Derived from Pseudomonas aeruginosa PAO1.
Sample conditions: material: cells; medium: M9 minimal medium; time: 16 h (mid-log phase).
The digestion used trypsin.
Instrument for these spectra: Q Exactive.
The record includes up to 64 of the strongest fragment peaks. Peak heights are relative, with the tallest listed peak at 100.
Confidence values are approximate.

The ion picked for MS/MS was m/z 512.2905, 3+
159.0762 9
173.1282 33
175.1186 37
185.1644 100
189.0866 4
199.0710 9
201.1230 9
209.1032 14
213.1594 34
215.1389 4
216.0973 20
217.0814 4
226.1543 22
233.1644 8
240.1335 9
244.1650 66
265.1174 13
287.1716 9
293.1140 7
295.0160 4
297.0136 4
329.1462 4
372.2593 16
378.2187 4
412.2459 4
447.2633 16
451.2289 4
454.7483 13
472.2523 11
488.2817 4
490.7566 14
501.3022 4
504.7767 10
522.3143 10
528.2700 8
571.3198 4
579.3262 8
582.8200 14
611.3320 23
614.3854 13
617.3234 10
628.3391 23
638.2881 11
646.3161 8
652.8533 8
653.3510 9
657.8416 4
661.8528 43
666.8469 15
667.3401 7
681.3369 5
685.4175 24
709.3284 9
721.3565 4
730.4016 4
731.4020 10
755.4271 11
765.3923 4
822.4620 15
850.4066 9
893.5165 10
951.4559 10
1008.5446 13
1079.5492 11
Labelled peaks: 244.1650 y2 +PK; 372.2593 y3 +K; 501.3022 y4 +E; 614.3854 y5 +L; 685.4175 y6 +A; 893.5165 y8 +AH; 447.2633 y8++; 1008.5446 y9 +D; 504.7767 y9++; 582.8200 y11++ +GV; 611.3320 y12++ +G; 661.8528 y13++ +T; 213.1594 b2 +VL; 226.1543 y2-H2O; 652.8533 y13-H2O++; 185.1644 a2; 159.0762 internal TG; 209.1032 internal AH; 215.1389 internal LT; 216.0973 internal TGG; 329.1462 internal GGVD; 451.2289 internal HALE; 653.3510 y13-H2O++ isotope
Peptide call: VLTGGVDAHALEKPK
Confidence: 0.99
Alternative assignments: -
PTMs: none; Molecular formula: C68H115N19O21; Precursor mass error: -1.2 ppm; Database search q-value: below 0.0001; Measured neutral mass: 1533.850 Da